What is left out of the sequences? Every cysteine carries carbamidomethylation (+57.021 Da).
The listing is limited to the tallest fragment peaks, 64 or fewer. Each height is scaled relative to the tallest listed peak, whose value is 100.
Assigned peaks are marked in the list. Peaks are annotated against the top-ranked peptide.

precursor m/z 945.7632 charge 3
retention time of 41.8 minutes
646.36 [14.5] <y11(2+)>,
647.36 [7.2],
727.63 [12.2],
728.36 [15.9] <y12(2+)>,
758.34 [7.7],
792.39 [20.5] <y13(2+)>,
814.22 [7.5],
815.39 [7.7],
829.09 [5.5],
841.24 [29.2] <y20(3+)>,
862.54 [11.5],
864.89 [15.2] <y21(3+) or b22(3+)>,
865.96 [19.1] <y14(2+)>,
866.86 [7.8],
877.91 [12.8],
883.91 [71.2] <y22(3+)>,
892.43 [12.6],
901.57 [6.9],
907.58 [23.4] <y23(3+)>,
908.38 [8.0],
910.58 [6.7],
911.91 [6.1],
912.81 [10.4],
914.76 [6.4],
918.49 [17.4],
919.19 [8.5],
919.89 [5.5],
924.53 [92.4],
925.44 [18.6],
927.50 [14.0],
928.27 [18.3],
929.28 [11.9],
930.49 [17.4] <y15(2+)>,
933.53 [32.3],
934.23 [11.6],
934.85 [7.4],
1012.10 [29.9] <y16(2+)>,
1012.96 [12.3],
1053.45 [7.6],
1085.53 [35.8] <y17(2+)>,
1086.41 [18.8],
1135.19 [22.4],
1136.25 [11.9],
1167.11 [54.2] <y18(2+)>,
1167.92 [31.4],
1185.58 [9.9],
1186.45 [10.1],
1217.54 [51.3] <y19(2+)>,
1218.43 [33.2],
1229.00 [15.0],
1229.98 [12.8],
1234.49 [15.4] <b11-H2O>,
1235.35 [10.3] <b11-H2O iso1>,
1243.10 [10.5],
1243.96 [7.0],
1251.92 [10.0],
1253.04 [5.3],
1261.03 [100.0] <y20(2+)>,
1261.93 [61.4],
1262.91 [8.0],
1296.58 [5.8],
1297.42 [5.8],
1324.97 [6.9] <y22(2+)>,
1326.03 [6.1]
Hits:
1. DAGASTYM[Oxidation]YEFEYRPSFVSAM[Oxidation]RPK, secure
Modified residues: oxidation on M8 and oxidation on M21 | Formula: C126H183N31O40S2 | Calculated monoisotopic mass: 2834.2680 Da | Intensity explained: 44% | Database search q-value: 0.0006 | Protein: Carboxylesterase 1D (Ces1d, Q8VCT4) | Organism: Mus musculus | Observed mass: 2834.268 Da | Order not shown by the fragments: G3-A4, R14-K24

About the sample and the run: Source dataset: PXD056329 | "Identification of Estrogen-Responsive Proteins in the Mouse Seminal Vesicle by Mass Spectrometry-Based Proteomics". The sample under study is from Mus musculus. Sample conditions: strain: CD-1; material: seminal vesicle; health: orchidectomized; treatment: vehicle (corn oil); time: 5 days daily injection, 24 h after last dose. Digestion protease: trypsin. Instrument | LTQ Orbitrap Velos. Fragment masses are of low resolution, good to about 0.5 m/z.